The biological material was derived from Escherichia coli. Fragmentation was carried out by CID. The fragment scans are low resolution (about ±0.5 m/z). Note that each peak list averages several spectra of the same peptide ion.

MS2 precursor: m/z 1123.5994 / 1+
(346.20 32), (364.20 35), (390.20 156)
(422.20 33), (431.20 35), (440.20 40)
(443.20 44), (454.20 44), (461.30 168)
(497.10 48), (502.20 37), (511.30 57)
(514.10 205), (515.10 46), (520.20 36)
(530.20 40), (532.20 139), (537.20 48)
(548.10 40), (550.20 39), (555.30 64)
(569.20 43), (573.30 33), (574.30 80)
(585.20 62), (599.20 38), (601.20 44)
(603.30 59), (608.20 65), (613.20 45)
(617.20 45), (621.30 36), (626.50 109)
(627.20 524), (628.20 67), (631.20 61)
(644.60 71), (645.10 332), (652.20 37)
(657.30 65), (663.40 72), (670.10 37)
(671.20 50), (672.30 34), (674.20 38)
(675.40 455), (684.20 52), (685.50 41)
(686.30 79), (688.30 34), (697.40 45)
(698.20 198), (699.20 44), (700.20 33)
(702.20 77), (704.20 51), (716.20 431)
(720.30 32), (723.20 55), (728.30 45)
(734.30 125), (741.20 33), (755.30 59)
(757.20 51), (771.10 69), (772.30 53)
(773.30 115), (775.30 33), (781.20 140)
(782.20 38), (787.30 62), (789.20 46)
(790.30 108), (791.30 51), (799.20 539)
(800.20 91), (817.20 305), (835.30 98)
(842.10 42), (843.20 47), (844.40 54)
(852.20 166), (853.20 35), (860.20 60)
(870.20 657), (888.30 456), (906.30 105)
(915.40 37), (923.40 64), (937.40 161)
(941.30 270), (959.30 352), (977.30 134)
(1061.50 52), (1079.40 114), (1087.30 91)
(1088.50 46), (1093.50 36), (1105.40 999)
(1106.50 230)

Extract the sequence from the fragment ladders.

Precursor neutral mass is 1122.592 Da (m/z 1123.5994, charge state 1+).

From a start of water plus a proton (19.018), the y ions read from the C-terminal end:
y ion 390.20: +371.18 = a gap that this step does not resolve
y ion 461.30: +71.10 = A
y ion 574.30: +113.00 = L/I
y ion 675.40: +101.10 = T
y ion 790.30: +114.90 = D
y ion 937.40: +147.10 = F
Last y -> MH+ (whole peptide): 186.20 = a gap that could be W, or A + D, or E + G, or S + V

The b-ion series, read from the N-terminus, with a start of 1.007 (one proton):
b ion 734.30: +733.29 = a gap that this step does not resolve
b ion 835.30: +101.00 = T
b ion 906.30: +71.00 = A
b ion 977.30: +71.00 = A
What is left from the last b ion to MH+ less water: 128.29 = K/Q

The steps fix <gap 186.20>FDTLATAA(K/Q), where a mass stands for residues that they leave open. L = Leu or Ile.

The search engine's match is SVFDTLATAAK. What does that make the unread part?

186.20 = SV (calculated 186.100)
Whole peptide: calculated 1122.592 Da, measured 1122.592.

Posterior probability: 0.99
Labelled peaks:
390.20 → y4
461.30 → y5
574.30 → y6
675.40 → y7
790.30 → y8
937.40 → y9
734.30 → b7
835.30 → b8
906.30 → b9
977.30 → b10
532.20 → b5-18
716.20 → b7-18
888.30 → b9-18
959.30 → b10-18
1105.40 → prec-18
791.30 → y8 isotope